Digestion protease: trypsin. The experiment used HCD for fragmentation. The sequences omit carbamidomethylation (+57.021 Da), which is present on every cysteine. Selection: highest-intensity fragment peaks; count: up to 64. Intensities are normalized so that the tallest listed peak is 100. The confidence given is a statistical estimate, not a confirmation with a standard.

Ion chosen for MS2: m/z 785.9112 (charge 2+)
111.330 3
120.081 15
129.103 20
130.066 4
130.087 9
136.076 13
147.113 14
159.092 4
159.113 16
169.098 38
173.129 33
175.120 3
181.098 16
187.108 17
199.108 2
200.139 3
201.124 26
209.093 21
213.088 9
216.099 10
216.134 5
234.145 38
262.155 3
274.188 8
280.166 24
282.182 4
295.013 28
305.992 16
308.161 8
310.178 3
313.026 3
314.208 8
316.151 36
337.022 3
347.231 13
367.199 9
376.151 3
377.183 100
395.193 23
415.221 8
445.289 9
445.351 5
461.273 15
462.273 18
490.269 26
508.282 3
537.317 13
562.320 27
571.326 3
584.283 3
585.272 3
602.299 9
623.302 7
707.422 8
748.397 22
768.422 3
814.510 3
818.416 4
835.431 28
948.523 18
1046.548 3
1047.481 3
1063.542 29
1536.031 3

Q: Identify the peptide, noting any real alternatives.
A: [Gln->pyro-Glu]-QPVSLDLSWTNISK
ID confidence: firm, 99%

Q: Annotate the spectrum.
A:
- y1-H2O, 129.10
- y1-NH3, 130.09
- y1, 147.11
- imm(W), 159.09
- int VS-CO, 159.11
- int VS-H2O, 169.10
- int SL-CO, 173.13
- a2, 181.10
- int VS, 187.11
- int SL, 201.12
- b2, 209.09
- int TN, 216.10
- y2-H2O, 216.13
- y2, 234.15
- a3, 280.17
- b3, 308.16
- int SLD, 316.15
- y3, 347.23
- a4, 367.20
- b4-H2O, 377.18
- b4, 395.19
- int VSLD, 415.22
- y4, 461.27
- b5-H2O, 490.27
- b5, 508.28
- y5, 562.32
- b6, 623.30
- y6, 748.40
- y7, 835.43
- y8, 948.52
- y9, 1063.54

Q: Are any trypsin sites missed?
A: There are none.